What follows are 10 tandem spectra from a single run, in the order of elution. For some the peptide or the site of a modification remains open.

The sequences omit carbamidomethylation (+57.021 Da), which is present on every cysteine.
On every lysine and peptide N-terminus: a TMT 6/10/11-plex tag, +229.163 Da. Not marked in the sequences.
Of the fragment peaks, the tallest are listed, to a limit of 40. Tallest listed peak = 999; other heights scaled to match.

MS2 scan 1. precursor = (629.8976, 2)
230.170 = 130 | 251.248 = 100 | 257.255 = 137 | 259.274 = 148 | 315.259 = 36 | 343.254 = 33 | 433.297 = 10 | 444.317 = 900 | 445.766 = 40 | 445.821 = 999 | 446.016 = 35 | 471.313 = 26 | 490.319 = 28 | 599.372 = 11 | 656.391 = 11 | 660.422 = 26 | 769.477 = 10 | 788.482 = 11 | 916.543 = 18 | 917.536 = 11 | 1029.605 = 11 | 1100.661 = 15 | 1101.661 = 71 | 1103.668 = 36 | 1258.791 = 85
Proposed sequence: IQQGLGGK (90%)
Error: -0.3 ppm; Bond coverage: 6 of 7; Protein: Long-chain-fatty-acid--CoA ligase (MGAL_10B018154, A0A8B6BMF4)
Annotated peaks: tag ion 230.170, parent+ 1258.791, a1+ 315.259, b1+ 343.254, y3+ 490.319, y5+ 660.422, b2+ 471.313, y7+ 916.543, y6+ 788.482, b3+ 599.372, b4+ 656.391, b5+ 769.477, y2+ 433.297

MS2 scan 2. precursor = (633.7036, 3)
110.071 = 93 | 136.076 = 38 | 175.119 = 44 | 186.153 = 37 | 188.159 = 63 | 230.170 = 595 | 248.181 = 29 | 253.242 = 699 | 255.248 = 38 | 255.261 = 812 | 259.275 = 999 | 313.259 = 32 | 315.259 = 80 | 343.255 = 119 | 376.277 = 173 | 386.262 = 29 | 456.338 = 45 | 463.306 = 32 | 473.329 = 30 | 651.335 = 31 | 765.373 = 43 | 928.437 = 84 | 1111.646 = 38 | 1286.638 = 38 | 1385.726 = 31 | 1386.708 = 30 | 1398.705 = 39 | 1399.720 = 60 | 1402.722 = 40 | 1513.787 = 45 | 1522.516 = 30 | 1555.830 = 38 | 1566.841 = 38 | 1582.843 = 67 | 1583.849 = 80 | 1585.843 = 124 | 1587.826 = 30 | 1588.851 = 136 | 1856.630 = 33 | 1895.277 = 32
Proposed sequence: ILASKYNCDK (90%)
Error: -0.8 ppm; Bond coverage: 6 of 9
Annotated peaks: tag ion 230.170, y1+ 376.277, b1+ 343.255, y5+ 928.437, a1+ 315.259, b2+ 456.338, y4+ 765.373, Imm-Y 136.076, y3+ 651.335

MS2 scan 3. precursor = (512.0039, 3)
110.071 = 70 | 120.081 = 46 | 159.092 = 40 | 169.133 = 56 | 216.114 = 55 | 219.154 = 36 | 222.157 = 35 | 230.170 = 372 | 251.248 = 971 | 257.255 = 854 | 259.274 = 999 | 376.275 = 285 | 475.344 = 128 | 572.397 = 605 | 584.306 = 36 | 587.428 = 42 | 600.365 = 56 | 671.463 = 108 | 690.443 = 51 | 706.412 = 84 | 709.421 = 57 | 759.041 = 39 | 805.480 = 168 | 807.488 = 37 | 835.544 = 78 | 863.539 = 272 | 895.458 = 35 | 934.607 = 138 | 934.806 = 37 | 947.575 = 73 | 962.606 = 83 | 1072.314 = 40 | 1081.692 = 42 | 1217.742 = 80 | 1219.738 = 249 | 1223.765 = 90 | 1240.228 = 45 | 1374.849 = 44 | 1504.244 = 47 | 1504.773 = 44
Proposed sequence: KFEVPVK (99%)
Error: -0.0 ppm; Bond coverage: 5 of 6; Protein: Uncharacterized protein (MGAL_10B060904, A0A8B6ECQ5)
Annotated peaks: y3+ 572.397, tag ion 230.170, y1+ 376.275, b3+ 863.539, a4+ 934.607, y2+ 475.344, y4+ 671.463, b4+ 962.606, a3+ 835.544, y6+ 947.575, Imm-F 120.081, b1+ 587.428

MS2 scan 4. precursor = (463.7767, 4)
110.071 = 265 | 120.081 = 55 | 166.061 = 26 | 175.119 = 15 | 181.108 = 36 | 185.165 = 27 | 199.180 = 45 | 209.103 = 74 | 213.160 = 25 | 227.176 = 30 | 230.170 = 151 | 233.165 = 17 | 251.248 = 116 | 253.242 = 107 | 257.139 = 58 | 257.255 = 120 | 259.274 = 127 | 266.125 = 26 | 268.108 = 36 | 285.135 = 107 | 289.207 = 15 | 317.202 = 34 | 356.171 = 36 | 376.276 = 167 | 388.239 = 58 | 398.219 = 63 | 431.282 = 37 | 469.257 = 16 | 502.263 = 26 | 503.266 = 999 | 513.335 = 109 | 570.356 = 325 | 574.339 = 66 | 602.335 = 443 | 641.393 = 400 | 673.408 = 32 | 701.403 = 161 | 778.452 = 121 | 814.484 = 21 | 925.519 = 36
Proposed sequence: SADVVILFHAGHK (99%)
Error: +0.2 ppm; Bond coverage: 12 of 12; Protein: Collagen, type VI, alpha (MGAL_10B022863, A0A8B6H779)
Annotated peaks: b3+ 503.266, b4+ 602.335, y4+ 641.393, y3+ 570.356, Imm-H 110.071, y1+ 376.276, b5+ 701.403, tag ion 230.170, y5+ 778.452, y2+ 513.335, internal FH 285.135, internal HA 209.103, a4+ 574.339, internal LFH 398.219, internal FH-CO 257.139, b2+ 388.239, Imm-F 120.081, internal IL-CO 199.180, y6+ 925.519, internal HA-CO 181.108, internal FHA 356.171, b1+ 317.202, a5+ 673.408, internal IL 227.176, internal VI-CO 185.165, internal HAG 266.125, internal VI 213.160, b6+ 814.484, internal LFHA 469.257, a1+ 289.207

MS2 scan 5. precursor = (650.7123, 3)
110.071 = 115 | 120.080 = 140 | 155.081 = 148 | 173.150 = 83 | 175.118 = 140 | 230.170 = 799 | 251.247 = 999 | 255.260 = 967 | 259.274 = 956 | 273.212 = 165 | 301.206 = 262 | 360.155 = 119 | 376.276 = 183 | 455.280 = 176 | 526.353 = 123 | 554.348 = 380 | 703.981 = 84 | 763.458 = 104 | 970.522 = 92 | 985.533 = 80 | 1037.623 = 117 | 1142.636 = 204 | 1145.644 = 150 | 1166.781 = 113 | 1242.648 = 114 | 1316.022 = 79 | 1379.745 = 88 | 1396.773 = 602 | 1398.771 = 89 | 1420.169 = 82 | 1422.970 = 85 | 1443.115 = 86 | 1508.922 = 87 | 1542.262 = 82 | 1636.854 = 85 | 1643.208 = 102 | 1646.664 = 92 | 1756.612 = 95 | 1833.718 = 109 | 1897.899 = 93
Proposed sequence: APGVPFDGVTTFKR (90%)
Error: +0.5 ppm; Bond coverage: 6 of 13; Protein: Uncharacterized protein (MGAL_10B021404, A0A8B6H4Z9)
Annotated peaks: tag ion 230.170, y10+ 1396.773, b4+ 554.348, b1+ 301.206, b3+ 455.280, a1+ 273.212, Imm-F 120.080, y1+ 175.118, a4+ 526.353, internal PFD 360.155, y7+ 1037.623, y4-NH3+ 763.458, b8+ 970.522, y10-NH3+ 1379.745

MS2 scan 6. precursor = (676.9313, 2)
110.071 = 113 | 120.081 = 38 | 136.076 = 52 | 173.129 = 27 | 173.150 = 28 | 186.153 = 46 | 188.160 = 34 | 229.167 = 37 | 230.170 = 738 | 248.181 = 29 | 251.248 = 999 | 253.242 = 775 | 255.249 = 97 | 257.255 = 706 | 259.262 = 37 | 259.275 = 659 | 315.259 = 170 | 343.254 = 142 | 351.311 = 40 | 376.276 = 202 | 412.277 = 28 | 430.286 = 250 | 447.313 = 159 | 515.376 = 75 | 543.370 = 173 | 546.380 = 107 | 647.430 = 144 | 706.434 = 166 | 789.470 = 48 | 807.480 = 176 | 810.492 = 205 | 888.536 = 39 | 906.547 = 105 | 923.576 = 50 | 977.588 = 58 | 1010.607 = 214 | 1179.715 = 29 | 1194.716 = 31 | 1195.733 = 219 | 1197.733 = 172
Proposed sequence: ISIYTVAK (99%)
Error: -0.0 ppm; Bond coverage: 7 of 7
Annotated peaks: tag ion 230.170, b2+ 430.286, y7+ 1010.607, y5+ 810.492, y1+ 376.276, b5+ 807.480, b3+ 543.370, a1+ 315.259, b4+ 706.434, y2+ 447.313, y4+ 647.430, b1+ 343.254, y3+ 546.380, b6+ 906.547, a3+ 515.376, b7+ 977.588, Imm-Y 136.076, y6+ 923.576, b5-H2O+ 789.470, b6-H2O+ 888.536, b2-H2O+ 412.277

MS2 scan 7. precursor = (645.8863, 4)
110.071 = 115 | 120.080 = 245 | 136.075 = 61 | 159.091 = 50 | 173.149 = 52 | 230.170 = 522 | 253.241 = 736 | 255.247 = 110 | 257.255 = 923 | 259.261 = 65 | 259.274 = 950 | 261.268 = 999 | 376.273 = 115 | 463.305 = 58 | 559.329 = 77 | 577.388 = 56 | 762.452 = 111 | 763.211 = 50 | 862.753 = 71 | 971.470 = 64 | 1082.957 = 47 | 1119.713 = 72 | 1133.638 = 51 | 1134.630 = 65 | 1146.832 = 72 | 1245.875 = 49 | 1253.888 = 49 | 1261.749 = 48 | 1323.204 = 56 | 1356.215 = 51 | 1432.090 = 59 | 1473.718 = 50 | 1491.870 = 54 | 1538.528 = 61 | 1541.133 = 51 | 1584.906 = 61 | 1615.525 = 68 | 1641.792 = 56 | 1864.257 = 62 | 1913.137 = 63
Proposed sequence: SIEMKDIWKGEISK (90%)
Error: -0.3 ppm; Bond coverage: 5 of 13; Protein: Uncharacterized protein (MGAL_10B077567, A0A8B6HIW0)
Annotated peaks: tag ion 230.170, y1+ 376.273, y5+ 762.452, b3+ 559.329, y6+ 1119.713, y2+ 463.305, Imm-W 159.091

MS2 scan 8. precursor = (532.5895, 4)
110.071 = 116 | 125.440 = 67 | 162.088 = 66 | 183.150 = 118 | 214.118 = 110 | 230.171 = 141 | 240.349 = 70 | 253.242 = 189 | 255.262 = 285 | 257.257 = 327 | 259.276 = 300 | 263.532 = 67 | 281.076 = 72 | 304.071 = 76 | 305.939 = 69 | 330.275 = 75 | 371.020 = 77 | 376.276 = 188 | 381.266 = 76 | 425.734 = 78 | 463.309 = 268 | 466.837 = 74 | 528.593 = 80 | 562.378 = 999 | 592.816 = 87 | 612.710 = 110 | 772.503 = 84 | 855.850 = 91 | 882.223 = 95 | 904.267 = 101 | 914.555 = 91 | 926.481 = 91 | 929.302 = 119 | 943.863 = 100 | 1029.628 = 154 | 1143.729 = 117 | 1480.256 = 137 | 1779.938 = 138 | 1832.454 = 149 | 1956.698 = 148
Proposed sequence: KALEEIVNPIVSK (90%)
Error: +0.3 ppm; Bond coverage: 4 of 12; Protein: Endoplasmic reticulum chaperone BIP (MGAL_10B043700, A0A8B6DZ82)
Annotated peaks: y3+ 562.378, y2+ 463.309, y1+ 376.276, b5+ 1029.628, tag ion 230.171

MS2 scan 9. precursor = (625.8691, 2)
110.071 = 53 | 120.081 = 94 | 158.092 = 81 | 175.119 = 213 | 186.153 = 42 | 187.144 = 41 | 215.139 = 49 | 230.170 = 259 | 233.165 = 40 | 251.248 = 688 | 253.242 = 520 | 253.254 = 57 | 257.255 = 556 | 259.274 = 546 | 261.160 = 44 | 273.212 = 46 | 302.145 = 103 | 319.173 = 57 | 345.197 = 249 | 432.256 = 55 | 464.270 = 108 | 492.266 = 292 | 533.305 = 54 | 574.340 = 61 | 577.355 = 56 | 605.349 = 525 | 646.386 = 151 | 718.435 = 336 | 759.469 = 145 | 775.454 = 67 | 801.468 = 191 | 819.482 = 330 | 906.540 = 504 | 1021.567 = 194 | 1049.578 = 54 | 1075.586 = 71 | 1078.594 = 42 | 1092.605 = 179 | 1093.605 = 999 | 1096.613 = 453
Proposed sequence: DFILTIGSR (99%)
Error: +0.3 ppm; Bond coverage: 7 of 8; Protein: Formimidoyltransferase-cyclodeaminase (MGAL_10B006279, A0A8B6BG81)
Annotated peaks: b3+ 605.349, y8+ 906.540, b4+ 718.435, b5+ 819.482, b2+ 492.266, tag ion 230.170, b1+ 345.197, y1+ 175.119, b5-H2O+ 801.468, y6+ 646.386, y7+ 759.469, a2+ 464.270, y3-NH3+ 302.145, Imm-F 120.081, y1-NH3+ 158.092, y3+ 319.173, a3+ 577.355, y4+ 432.256, y5+ 533.305, internal LT 215.139, internal FI 261.160, internal LT-CO 187.144, internal FI-CO 233.165

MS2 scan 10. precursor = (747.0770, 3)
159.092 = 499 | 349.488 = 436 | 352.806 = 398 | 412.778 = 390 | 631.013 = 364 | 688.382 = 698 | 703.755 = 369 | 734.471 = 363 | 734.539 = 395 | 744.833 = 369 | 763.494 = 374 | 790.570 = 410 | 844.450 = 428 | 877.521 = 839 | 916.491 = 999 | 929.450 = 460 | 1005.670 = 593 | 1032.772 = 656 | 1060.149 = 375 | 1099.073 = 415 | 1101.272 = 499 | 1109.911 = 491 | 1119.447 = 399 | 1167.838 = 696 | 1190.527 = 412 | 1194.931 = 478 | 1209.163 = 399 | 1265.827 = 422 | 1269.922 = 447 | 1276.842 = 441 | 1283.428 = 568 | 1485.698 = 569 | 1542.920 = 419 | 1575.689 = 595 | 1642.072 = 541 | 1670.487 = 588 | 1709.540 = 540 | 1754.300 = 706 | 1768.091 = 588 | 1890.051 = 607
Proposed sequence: ASNVSVEPYWPGLFSK (60%)
Annotated peaks: b7+ 916.491, y6+ 877.521, b5+ 688.382, Imm-W 159.092

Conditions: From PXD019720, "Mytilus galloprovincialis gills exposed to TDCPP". The sample was obtained from Mytilus galloprovincialis. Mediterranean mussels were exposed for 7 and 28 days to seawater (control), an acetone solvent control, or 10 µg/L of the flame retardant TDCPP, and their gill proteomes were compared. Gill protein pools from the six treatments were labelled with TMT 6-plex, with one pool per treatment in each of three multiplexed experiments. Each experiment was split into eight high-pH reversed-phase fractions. Recorded for this sample: run type: fraction series; material: gills; mixed conditions: control, solvent control (acetone) and TDCPP 10 µg/L at 7 and 28 days; extract: high pH reversed-phase peptide fraction; fraction: fraction 7. Protein cleavage by trypsin. These spectra were measured on LTQ Orbitrap Elite.